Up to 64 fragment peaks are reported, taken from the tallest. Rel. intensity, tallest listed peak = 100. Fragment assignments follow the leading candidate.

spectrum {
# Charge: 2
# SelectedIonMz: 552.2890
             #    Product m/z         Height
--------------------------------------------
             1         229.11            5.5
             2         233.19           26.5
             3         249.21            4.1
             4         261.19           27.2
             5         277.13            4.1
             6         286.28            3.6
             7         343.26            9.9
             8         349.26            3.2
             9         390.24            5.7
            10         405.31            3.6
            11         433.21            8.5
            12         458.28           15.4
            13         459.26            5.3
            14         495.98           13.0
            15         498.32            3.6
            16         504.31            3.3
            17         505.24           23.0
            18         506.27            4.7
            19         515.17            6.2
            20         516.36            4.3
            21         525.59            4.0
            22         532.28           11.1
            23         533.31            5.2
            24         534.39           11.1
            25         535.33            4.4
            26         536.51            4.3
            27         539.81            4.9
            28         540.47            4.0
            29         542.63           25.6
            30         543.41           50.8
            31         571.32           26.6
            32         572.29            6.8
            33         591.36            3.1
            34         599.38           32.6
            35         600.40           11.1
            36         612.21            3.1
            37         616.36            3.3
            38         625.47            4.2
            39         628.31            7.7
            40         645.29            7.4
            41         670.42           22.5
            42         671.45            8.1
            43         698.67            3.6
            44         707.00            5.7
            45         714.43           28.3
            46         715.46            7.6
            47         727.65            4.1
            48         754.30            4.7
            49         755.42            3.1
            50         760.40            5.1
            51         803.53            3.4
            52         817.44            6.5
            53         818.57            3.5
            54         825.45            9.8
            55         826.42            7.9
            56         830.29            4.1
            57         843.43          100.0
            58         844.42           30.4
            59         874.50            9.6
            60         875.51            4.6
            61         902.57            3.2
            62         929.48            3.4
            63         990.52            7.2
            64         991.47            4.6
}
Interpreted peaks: 599.38 y5, 714.43 y6 +D, 843.43 y7 +E, 990.52 y8 +F, 495.98 y8++, 261.19 b2 +IF, 390.24 b3 +E, 505.24 b4 +D, 929.48 b8, 825.45 y7-H2O, 233.19 a2, 543.41 p-H2O++, 506.27 b4 13C, 600.40 y5 13C, 715.46 y6 13C, 844.42 y7 13C, 991.47 y8 13C
Ranking:
1. IFEDPEVVR (prob. 0.99)
Theoretical neutral mass: 1102.5659 Da
Error: -2.2 ppm
Explained intensity: 55%
Measured neutral mass: 1102.563 Da
Order not shown by the fragments: P5-V8

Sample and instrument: Organism: Magallana gigas. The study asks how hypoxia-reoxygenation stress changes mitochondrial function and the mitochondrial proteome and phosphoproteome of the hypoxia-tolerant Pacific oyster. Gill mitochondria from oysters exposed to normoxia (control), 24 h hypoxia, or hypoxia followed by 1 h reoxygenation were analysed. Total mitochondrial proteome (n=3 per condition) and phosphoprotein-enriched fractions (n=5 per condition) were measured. The peptides come from proteins digested with trypsin. The fragment scans are low resolution (about ±0.5 m/z).